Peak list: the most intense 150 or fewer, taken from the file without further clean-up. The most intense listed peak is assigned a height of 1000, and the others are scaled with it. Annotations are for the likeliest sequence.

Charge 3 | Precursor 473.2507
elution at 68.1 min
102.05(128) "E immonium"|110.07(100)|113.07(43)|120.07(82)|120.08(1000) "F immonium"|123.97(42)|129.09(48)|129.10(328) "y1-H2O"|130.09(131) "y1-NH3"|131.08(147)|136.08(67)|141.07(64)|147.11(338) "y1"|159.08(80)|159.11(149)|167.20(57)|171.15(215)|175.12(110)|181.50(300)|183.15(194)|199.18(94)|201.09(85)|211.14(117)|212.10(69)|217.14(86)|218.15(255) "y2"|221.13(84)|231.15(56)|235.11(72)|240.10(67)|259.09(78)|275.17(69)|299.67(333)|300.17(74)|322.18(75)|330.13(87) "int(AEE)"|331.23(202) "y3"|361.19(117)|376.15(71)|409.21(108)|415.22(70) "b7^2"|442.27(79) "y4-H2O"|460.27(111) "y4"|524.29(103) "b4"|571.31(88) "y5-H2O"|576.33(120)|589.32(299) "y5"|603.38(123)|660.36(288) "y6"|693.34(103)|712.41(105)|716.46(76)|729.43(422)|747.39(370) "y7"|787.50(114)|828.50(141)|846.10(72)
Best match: FKTFFSAEELAK - near certain, 99%
Modifications: none | Chemical formula: C68H100N14O19 | Calculated mass: 1416.7289 Da | Matched intensity: 46% | Cleavages seen: 8 of 11 | Source protein: S15 sporozoite-expressed protein (TGME49_202390, S8F9B5) | Residues: 321-332

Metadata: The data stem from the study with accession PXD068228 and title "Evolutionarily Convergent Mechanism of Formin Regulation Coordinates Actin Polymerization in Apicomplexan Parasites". Taxonomy: Toxoplasma gondii ME49. Recorded for this sample: strain: ME49; extract: in-gel tryptic digest. Proteolytic enzyme: trypsin. The data come from Orbitrap Eclipse.